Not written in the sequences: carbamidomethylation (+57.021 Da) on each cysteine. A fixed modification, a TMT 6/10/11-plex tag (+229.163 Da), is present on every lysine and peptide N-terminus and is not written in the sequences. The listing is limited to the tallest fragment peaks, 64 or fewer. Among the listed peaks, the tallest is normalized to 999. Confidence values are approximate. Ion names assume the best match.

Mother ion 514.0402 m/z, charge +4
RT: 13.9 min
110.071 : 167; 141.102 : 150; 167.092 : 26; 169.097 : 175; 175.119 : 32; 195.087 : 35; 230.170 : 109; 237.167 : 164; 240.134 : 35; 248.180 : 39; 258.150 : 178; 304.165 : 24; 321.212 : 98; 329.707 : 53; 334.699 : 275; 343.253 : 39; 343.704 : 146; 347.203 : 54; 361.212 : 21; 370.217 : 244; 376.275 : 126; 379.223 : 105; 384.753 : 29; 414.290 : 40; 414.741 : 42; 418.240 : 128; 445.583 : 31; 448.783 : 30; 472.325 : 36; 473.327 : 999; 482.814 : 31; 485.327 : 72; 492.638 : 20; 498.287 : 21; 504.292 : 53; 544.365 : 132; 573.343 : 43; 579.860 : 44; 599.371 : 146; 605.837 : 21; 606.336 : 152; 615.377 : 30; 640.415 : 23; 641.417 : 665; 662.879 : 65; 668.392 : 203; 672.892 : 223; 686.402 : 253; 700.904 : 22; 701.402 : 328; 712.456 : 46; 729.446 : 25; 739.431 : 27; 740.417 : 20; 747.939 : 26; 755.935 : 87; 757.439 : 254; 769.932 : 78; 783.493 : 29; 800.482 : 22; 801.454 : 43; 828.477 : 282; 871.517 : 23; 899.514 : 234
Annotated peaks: 175.12: y1 +R | 347.20: y3 +AT | 418.24: y4 +A | 258.15: y5 2+ +P | 343.25: b1 +I | 573.34: b3 +TE | 801.45: b5 +LD | 579.86: b6 2+ +K | 615.38: b7 2+ +A | 672.89: b8 2+ +N(+0.98) | 701.40: b9 2+ +G | 769.93: b10 2+ +H | 110.07: immonium H | 230.17: tag ion
Potential peptides:
- ITELDKAN(+0.98)GHPAATR (near certain, 98%)
Modified residues: deamidation on N8 | Chemical formula: C83[13C]8H151N23[15N]2O28 | Precursor mass error: -2.6 ppm | Intensity explained: 20% | Cleavages seen: 11 of 14 | From protein: SGNH hydrolase-type esterase domain-containing protein (CTHT_0024070, G0S548) | Protein positions: 134-148 | Taxon: Chaetomium thermophilum | Order not shown by the fragments: T2-E3, L4-D5, A13-T14

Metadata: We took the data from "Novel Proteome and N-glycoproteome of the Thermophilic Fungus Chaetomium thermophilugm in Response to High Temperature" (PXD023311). The specimen is from Thermochaetoides thermophila. Experimental condition: strain: CGMCC 3.17990; material: mycelium; medium: CCM medium; time: 3 days growth; temperature: 30, 50 and 55 °C mixed in one TMT set; fraction: 16. Proteins were subjected to digestion with trypsin. Fragment spectra were generated by HCD and measured on Q Exactive Plus.